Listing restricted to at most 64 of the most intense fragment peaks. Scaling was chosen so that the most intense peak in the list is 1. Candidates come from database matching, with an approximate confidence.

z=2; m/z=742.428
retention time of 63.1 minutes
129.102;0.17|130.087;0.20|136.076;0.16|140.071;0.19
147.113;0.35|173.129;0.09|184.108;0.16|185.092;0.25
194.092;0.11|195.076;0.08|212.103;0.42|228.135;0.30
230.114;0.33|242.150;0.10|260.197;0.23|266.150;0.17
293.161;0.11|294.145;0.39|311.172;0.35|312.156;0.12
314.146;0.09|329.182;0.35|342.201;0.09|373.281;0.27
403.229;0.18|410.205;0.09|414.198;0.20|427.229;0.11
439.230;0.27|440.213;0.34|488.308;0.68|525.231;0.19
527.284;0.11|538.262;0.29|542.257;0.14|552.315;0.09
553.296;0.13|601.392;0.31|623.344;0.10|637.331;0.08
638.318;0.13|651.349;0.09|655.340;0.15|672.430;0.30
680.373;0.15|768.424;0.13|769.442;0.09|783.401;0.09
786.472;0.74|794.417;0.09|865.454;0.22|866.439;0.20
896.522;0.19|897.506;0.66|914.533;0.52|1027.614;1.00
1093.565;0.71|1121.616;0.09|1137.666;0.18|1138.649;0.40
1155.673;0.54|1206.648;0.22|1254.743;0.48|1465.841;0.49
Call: QTVQLQNAIDLLK
Conf.: very high
Modifications: none
Chemical formula: C65H114N18O21
Calculated mass: 1482.8406 Da
Intensity explained: 75%
Cleavages seen: 11 of 12
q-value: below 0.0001
Protein: S46 family peptidase (FUT82_12200, A0A0B7GRI3)
Position in protein: 379-391
Measured neutral mass: 1482.841 Da
Order taken from the database: Q1-T2
Peak labels: 129.102 y1-H2O, 130.087 y1-NH3, 147.113 y1, 212.103 b2-H2O, 228.135 internal VQ, 230.114 b2, 242.150 internal QL, 260.197 y2, 311.172 b3-H2O, 312.156 b3-NH3, 314.146 internal QNA, 329.182 b3, 342.201 internal IDL, 373.281 y3, 414.198 internal NAID, 427.229 internal LQNA, 439.230 b4-H2O, 440.213 b4-NH3, 488.308 y4, 552.315 b5-H2O, 553.296 b5-NH3, 601.392 y5, 672.430 y6, 680.373 b6-H2O, 769.442 y7-NH3, 786.472 y7, 794.417 b7-H2O, 865.454 b8-H2O, 866.439 b8-NH3, 896.522 y8-H2O, 897.506 y8-NH3, 914.533 y8, 1027.614 y9, 1093.565 b10-H2O, 1137.666 y10-H2O, 1138.649 y10-NH3, 1155.673 y10, 1206.648 b11-H2O, 1254.743 y11

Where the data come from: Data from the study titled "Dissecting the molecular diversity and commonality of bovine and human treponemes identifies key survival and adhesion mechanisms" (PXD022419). Conditions of this sample: organism: Treponema phagedenis; material: cell pellet. Digestion was done with trypsin. Note that the instrument was Q Exactive.